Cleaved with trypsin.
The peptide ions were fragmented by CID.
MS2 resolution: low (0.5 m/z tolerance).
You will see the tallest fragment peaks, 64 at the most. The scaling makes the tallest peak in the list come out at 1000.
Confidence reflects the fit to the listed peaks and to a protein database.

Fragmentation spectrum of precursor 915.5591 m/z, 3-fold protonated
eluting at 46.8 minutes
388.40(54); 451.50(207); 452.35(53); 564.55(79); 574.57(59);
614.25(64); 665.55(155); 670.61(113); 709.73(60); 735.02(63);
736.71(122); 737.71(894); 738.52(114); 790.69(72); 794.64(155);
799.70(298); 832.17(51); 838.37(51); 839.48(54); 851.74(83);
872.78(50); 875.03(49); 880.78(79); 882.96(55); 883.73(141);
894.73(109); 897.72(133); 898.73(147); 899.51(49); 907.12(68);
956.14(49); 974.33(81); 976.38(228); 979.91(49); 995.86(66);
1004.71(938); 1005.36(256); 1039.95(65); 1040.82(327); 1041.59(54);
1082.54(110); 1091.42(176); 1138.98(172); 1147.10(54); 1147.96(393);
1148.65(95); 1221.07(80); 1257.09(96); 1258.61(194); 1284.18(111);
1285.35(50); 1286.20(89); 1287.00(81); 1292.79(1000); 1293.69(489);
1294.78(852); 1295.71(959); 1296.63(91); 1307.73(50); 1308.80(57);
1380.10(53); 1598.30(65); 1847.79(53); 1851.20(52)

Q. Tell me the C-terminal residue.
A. Lysine, symbol K.

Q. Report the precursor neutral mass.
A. 2743.655 Da, from (m/z − 1.00728) × 3.

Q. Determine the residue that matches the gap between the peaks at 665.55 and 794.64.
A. Peak-to-peak difference 129.09; matches glutamate (E), residue mass 129.04.

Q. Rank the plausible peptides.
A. (tmtpro)-K(tmtpro)PPTDEELK(tmtpro)ETIK(tmtpro)
Probability correct: 0.99

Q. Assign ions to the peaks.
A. 451.50: y1 | 452.35: y1 isotope | 564.55: y2 | 574.57: b5++ | 614.25: y5++ | 665.55: y3 | 670.61: y6++ | 709.73: a1 | 735.02: y7++ | 737.71: b1 | 738.52: b1 isotope | 790.69: y8-H2O++ | 794.64: y4 | 799.70: y8++ | 898.73: y10-H2O++ | 956.14: y11++ | 976.38: b9++ | 995.86: y12-H2O++ | 1004.71: y12++ | 1040.82: b10++ | 1082.54: b11-H2O++ | 1091.42: b11++ | 1138.98: b12-H2O++ | 1147.96: b12++ | 1598.30: y8

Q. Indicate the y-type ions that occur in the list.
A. y1, y2, y3, y4, y5, y6, y7, y8, y11 and y12.